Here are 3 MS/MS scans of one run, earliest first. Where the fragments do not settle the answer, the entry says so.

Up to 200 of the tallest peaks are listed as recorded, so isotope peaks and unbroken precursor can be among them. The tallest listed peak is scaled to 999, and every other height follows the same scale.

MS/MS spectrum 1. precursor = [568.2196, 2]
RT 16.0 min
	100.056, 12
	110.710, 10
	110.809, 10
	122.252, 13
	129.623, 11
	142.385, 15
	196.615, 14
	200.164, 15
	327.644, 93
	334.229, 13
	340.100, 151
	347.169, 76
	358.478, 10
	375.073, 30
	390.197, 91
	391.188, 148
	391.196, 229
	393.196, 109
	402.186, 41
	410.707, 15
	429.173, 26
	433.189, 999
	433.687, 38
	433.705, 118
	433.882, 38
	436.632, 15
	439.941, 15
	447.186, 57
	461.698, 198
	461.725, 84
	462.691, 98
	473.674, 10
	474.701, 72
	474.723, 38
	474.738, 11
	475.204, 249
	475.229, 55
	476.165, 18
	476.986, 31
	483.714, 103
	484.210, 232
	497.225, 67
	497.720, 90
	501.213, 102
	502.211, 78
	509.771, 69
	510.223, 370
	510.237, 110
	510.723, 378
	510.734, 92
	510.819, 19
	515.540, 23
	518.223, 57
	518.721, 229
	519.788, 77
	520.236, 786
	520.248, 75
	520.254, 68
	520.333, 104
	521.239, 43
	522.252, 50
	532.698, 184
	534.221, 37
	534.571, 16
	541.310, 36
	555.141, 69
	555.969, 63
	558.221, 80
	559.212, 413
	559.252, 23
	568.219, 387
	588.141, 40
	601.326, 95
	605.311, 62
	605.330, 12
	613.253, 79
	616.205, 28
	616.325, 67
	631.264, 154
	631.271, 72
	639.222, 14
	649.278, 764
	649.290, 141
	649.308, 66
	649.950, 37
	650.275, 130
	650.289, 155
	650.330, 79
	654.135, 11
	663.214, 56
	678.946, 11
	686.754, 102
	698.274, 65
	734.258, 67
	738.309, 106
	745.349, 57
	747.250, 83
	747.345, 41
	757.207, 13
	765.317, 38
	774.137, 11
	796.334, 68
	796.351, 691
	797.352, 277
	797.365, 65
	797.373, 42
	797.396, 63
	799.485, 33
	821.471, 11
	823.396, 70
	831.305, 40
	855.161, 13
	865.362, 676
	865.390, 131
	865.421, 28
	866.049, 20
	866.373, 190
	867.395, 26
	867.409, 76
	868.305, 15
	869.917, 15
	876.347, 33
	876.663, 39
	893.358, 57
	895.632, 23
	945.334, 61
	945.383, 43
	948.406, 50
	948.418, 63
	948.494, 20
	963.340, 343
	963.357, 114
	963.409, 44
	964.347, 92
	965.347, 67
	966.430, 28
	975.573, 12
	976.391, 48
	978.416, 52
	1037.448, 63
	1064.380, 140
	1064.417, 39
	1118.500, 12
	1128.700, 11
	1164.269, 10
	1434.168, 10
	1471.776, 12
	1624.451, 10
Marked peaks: 391.196 = y3+ +SER | 520.236 = y4+ +E | 649.278 = y5+ +E | 796.351 = y6+ +F | 963.340 = y7+ +S(ph) | 1064.380 = y8+ +T | 532.698 = y8++ | 616.205 = b5+ | 631.271 = y5-H2O+ | 865.362 = y7-H3PO4+ | 945.334 = y7-H2O+ | 433.189 = y7-H3PO4++ | 966.430 = y8-H3PO4+ | 483.714 = y8-H3PO4++ | 518.223 = b5-H3PO4+ | 559.212 = p-H2O++ | 568.219 = p++ | 433.687 = y7-H3PO4++ isotope | 797.352 = y6+ isotope | 964.347 = y7+ isotope | 965.347 = y7+ 2nd isotope
Proposed sequence: ATS(ph)FEESER
Confidence: confident, 99%
Not ruled out: none close
Modified residues: phosphorylation on S3
Theoretical neutral mass: 1134.4230 Da
Source protein: Rho GTPase-activating protein 29 (ARHGAP29, Q52LW3)
Stretches of unproven order: S7-R9

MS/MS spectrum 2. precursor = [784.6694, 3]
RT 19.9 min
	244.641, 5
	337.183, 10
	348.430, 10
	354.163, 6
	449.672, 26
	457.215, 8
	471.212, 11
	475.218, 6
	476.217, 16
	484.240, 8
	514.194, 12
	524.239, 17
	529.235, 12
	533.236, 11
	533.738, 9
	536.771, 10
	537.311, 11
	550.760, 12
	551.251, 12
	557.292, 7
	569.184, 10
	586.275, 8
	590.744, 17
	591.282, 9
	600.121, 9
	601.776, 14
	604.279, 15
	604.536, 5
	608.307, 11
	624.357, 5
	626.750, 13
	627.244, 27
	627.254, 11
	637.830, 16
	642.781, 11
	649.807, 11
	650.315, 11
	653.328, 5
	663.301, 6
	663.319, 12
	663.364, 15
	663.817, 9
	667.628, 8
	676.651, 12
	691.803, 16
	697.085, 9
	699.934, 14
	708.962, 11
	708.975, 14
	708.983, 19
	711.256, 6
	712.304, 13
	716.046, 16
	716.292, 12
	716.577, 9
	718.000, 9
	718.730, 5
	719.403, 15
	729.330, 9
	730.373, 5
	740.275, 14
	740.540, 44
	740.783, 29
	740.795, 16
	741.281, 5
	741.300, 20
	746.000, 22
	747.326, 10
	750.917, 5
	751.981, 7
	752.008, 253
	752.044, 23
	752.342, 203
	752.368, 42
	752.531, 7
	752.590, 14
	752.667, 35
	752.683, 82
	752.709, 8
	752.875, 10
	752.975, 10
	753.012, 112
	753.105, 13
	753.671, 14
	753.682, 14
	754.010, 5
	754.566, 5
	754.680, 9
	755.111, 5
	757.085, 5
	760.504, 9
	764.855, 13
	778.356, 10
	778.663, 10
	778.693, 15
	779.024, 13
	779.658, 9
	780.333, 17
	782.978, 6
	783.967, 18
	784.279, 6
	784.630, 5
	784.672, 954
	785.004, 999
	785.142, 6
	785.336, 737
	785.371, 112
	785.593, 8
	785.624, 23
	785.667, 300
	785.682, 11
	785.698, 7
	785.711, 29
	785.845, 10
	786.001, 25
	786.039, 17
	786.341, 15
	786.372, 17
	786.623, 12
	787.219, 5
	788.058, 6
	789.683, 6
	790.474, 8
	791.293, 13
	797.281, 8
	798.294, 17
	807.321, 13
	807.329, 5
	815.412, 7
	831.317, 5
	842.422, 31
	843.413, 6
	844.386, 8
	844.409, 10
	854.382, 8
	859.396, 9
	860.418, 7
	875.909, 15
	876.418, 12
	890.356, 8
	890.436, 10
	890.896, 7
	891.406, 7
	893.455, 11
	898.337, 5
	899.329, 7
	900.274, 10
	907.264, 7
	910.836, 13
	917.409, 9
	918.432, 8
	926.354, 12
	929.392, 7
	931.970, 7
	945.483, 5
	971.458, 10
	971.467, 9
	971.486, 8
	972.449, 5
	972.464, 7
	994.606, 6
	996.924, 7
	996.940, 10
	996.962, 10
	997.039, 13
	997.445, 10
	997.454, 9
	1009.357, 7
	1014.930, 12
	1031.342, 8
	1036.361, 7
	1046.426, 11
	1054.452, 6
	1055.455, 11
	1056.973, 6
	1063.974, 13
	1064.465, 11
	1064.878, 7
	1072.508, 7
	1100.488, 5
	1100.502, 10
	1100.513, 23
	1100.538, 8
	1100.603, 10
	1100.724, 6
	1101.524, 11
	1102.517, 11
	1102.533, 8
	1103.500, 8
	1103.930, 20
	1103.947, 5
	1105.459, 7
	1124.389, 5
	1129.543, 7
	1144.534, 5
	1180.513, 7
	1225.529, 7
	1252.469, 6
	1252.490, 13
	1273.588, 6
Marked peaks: 797.281 = y7+ | 898.337 = y8+ +T | 449.672 = y8++ | 514.194 = y9++ +E | 1252.490 = y11+ +PQ | 626.750 = y11++ | 729.330 = b7+ | 842.422 = b8+ +L | 971.458 = b9+ +E | 1100.502 = b10+ +E | 550.760 = b10++ | 663.319 = b12++ +PQ | 778.356 = b14++ +ET | 475.218 = y5-H3PO4+ | 929.392 = y9-H3PO4+ | 1009.357 = y9-H2O+ | 529.235 = y10-H3PO4++ | 712.304 = b7-NH3+ | 1180.513 = b11-NH3+ | 996.940 = b19-H3PO4++ | 1054.452 = b20-H3PO4++ | 1072.508 = a10+ | 752.008 = p-H3PO4+++ | 778.663 = p-H2O+++ | 784.672 = p+++ | 627.254 = y11++ isotope | 663.817 = b12++ isotope | 752.342 = p-H3PO4+++ isotope | 785.004 = p+++ isotope | 785.336 = p+++ 2nd isotope | 997.445 = b19-H3PO4++ isotope
Proposed sequence: ARPMEGSLEEPQETSHS(ph)GSDK
Confidence: unlikely, 30%
Not ruled out: ARPMEGSLEEPQETS(ph)HSGSDK (unlikely, 30%); ARPMEGSLEEPQETSHSGS(ph)DK (unlikely, 25%); something else (unlikely, 15%)
The doubt is over which residue is modified.
Source protein: Regulator of nonsense transcripts 3A (UPF3A, Q9H1J1)

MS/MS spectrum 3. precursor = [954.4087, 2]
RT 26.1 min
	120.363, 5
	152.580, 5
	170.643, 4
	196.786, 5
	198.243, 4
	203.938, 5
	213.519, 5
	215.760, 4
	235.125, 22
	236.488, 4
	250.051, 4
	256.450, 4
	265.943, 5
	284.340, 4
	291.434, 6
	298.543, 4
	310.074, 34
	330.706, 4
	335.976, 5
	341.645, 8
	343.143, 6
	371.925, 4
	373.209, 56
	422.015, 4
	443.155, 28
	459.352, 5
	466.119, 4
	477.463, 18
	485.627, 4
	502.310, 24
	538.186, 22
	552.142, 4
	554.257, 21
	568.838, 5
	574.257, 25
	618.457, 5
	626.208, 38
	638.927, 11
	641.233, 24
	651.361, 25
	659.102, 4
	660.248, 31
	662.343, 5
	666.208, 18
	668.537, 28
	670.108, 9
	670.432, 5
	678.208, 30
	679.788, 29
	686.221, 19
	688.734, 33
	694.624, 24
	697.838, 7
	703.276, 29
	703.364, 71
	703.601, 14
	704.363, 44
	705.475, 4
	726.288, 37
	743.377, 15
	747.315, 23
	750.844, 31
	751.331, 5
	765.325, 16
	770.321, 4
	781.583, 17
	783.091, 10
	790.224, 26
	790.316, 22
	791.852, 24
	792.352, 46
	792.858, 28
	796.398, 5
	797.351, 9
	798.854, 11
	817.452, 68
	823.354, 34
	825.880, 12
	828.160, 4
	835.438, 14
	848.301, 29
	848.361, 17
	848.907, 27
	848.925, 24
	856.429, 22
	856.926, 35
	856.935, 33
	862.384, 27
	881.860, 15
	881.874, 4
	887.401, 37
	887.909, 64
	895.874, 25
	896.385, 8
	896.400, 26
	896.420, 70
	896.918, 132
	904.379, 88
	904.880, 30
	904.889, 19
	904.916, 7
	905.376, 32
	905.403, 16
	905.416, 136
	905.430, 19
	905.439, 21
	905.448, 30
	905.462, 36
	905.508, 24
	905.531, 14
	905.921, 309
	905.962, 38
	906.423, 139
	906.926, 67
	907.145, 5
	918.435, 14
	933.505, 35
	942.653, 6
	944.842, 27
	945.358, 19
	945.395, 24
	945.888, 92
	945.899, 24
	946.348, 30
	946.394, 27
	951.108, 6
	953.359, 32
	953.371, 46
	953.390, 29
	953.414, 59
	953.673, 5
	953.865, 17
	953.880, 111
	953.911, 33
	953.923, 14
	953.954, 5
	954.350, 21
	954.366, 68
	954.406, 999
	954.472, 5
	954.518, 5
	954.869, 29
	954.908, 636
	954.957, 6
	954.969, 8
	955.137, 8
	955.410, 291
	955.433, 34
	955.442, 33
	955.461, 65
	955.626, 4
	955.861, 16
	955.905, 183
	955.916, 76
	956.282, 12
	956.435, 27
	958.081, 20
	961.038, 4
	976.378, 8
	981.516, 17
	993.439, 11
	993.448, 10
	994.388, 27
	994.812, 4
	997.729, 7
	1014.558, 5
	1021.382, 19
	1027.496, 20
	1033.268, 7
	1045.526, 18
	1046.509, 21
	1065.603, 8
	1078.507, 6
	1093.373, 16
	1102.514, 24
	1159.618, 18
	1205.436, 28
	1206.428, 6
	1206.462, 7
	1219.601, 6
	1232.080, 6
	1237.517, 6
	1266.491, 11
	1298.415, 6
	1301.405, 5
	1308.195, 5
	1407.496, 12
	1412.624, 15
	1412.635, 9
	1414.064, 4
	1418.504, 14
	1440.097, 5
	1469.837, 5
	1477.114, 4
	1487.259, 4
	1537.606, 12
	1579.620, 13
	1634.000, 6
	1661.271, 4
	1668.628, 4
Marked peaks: 373.209 = y3+ +PEK | 703.364 = y6+ +SDK | 1045.526 = y9+ +NDI | 1412.635 = y12+ +S(ph)SL | 1579.620 = y13+ +S(ph) | 790.316 = y13++ | 1205.436 = b10+ | 1407.496 = b12+ +SD | 1027.496 = y9-H2O+ | 791.852 = y14-H3PO4++ | 765.325 = b7-H3PO4+ | 994.388 = b9-H3PO4+ | 905.416 = p-H3PO4++ | 945.395 = p-H2O++ | 945.888 = p-NH3++ | 954.406 = p++ | 704.363 = y6+ isotope | 945.899 = p-H2O++ isotope | 946.394 = p-H2O++ 2nd isotope
Proposed sequence: NLTS(ph)S(ph)SLNDISDKPEK
Confidence: possible, 50%
Not ruled out: NLTS(ph)SS(ph)LNDISDKPEK (unlikely, 30%); NLTSS(ph)S(ph)LNDISDKPEK (unlikely, 5%)
The doubt is over which residue is modified.
Source protein: Electrogenic sodium bicarbonate cotransporter 1 (SLC4A4, Q9Y6R1)

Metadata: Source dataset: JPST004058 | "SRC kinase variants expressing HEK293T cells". The sample originates from Homo sapiens. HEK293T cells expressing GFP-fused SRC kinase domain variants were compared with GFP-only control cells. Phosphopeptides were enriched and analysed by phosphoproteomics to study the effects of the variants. The sample: strain: HEK293T; material: cell lysate; extract: TiO2 phosphopeptide enrichment. Digestion was done with trypsin.